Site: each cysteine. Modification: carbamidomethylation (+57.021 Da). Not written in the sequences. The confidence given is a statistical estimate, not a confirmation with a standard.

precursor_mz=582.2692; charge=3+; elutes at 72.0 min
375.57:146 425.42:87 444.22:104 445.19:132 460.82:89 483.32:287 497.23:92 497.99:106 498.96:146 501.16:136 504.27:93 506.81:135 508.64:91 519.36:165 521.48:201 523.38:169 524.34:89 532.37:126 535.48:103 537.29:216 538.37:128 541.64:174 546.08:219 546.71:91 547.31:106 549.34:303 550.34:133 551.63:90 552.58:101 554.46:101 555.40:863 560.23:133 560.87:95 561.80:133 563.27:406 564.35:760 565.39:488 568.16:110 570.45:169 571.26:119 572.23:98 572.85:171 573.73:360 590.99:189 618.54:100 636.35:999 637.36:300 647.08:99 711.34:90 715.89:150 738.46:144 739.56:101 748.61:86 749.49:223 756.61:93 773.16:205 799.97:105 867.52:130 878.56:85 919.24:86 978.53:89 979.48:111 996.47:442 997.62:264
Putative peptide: NSIEFFEEISDEASK (confidence 0.99)
Elemental formula: C76H113N17O30
Theoretical neutral mass: 1743.7839 Da
Bond coverage: 9 of 14
Protein match: Ankyrin-2 (Ank2, Q8C8R3)
Location: 3426-3440
Precursor neutral mass: 1743.786 Da
Residues the ladder does not order: N1-I3, D11-A13
Interpreted peaks: y6 = 636.35; b9^2 = 555.40; b8 = 996.47; y5 = 549.34; y6 iso1 = 637.36; b8 iso1 = 997.62; y7 = 749.49; y12^2 = 715.89; b8^2 = 498.96; b6 = 738.46; y5 iso1 = 550.34; b7 = 867.52; b14^2 = 799.97; b4 = 444.22; b13^2 = 756.61; y9^2 = 504.27; y8 = 878.56

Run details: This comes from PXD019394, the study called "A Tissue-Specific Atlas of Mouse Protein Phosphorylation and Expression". Origin (species): Mus musculus. Sample conditions: run type: fraction series; material: brain; extract: whole proteome, in-gel tryptic digest; fraction: 1. The digesting enzyme was trypsin. Instrument: LTQ Orbitrap; fragmentation: CID. Fragment tolerance: 0.5 m/z.